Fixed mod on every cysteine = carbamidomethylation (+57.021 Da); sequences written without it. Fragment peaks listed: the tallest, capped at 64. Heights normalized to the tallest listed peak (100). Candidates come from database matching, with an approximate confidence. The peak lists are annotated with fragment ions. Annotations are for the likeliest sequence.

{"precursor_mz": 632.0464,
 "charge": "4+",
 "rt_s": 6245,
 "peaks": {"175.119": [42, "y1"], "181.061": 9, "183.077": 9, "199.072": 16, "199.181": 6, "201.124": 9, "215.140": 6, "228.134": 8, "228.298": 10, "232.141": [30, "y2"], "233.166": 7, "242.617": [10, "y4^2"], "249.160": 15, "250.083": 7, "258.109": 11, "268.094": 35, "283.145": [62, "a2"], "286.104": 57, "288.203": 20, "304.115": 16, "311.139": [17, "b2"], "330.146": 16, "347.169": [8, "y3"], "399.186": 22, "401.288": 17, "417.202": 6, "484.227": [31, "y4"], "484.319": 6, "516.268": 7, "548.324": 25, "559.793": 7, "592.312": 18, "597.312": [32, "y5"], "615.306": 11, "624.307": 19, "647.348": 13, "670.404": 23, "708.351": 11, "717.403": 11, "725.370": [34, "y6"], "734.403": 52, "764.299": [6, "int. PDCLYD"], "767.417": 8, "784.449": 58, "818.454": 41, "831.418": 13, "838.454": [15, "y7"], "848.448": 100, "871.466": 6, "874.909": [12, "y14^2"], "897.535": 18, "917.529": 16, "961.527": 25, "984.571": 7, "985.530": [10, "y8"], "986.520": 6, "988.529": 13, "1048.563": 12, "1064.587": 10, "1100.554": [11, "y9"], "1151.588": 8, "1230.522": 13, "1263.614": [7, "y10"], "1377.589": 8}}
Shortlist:
1. FYLESHPDCLYDFLQIHDGR (prob. 0.99)
Elemental formula: C115H161N29O34S
Error: +3.3 ppm
Intensity explained: 27%
Bonds covered: 12 of 19
Source protein: Cubilin (A0A8R2R269)
Neutral mass: 2524.156 Da
Order not fixed by the main ion series: F1-Y2, L3-H6, P7-L10

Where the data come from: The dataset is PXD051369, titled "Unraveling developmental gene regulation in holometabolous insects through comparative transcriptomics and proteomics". The sample material stems from Bombyx mori. Sample details: material: whole animal; time: pupa, day 3 post-pupation; stage: pupa. The peptides come from proteins digested with trypsin. How were the spectra acquired? On Orbitrap Exploris 480, using HCD.